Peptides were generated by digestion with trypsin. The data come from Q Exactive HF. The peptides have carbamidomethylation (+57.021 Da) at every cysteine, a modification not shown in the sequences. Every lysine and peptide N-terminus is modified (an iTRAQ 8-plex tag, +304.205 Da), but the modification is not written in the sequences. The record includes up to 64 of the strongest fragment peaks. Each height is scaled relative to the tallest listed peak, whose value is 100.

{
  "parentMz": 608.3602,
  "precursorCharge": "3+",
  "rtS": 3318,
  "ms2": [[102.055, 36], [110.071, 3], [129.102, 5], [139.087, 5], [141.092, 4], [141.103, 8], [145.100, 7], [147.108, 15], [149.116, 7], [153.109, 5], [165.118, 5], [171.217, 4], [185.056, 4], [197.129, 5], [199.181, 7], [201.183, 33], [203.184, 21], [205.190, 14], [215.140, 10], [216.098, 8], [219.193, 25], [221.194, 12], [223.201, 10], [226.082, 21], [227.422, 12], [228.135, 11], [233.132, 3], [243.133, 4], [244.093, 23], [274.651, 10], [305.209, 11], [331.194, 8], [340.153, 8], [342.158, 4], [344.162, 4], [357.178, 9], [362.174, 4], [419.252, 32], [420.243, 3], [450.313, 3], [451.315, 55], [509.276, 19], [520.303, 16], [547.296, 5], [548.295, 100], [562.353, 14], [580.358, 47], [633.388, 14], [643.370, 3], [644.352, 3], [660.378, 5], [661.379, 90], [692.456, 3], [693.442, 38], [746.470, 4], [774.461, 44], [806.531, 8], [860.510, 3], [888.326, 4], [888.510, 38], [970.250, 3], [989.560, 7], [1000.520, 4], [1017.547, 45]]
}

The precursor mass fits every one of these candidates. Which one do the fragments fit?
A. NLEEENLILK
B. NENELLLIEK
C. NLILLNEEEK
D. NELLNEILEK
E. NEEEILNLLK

The answer is D. Compare the matched b and y ions: 3 for A, 7 for B, 3 for C, 10 for D and 3 for E.

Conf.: 0.99
Peaks accounted for:
102.055 → imm. E
215.140 → int EL-CO
216.098 → int NE-CO
226.082 → int NE-H2O
228.135 → int LN
243.133 → int EL
244.093 → int NE
305.209 → intact tag
419.252 → b1
451.315 → y1
520.303 → a2
548.295 → b2
562.353 → y2-H2O
580.358 → y2
633.388 → a3
643.370 → b3-H2O
644.352 → b3-NH3
661.379 → b3
693.442 → y3
746.470 → a4
774.461 → b4
806.531 → y4
860.510 → a5
888.510 → b5
1000.520 → b6-NH3
1017.547 → b6